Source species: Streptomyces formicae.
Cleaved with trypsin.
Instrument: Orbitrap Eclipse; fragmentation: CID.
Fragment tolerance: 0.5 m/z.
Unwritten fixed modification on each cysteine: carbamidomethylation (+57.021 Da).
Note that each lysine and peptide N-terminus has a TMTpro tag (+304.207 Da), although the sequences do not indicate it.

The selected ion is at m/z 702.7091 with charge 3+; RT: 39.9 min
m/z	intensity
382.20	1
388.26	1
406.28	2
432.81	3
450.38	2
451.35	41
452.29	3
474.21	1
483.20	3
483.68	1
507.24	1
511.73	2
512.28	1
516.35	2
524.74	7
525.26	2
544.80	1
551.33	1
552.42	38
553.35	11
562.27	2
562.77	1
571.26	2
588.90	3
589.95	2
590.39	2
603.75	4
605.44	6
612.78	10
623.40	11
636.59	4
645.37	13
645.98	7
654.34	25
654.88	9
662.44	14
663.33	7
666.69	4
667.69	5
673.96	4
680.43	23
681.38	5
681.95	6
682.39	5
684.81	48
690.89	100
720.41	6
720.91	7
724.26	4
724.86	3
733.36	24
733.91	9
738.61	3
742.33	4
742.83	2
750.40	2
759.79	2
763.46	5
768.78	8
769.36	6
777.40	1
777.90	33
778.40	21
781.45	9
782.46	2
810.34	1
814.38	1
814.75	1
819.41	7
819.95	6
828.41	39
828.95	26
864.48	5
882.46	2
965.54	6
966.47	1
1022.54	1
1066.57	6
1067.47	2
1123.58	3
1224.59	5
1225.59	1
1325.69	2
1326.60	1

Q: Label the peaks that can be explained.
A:
| m/z | ion |
|---|---|
| 451.35 | y1 +K |
| 552.42 | y2 +T |
| 623.40 | y3 +A |
| 680.43 | y4 +G |
| 781.45 | y5 +T |
| 1066.57 | b7 |
| 1123.58 | b8 +G |
| 1224.59 | b9 +T |
| 612.78 | b9(2+) |
| 1325.69 | b10 +T |
| 742.33 | b12(2+) +TG |
| 777.90 | b13(2+) +A |
| 828.41 | b14(2+) +T |
| 605.44 | y3-H2O |
| 662.44 | y4-H2O |
| 763.46 | y5-H2O |
| 524.74 | b7-H2O(2+) |
| 654.34 | b10-H2O(2+) |
| 768.78 | b13-H2O(2+) |
| 819.41 | b14-H2O(2+) |
| 733.36 | b4-NH3 or b12-H2O(2+) |
| 452.29 | y1 M+1 |
| 553.35 | y2 M+1 |
| 681.38 | y4 M+1 |
| 782.46 | y5 M+1 |
| 1067.47 | b7 M+1 |
| 1225.59 | b9 M+1 |
| 1326.60 | b10 M+1 |

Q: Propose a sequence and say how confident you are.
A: TTNENTTGTTTGATK (0.99)

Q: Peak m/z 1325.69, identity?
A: It is b10 at m/z 1325.69: the first 10 residues (TTNENTTGTT), charge 1+.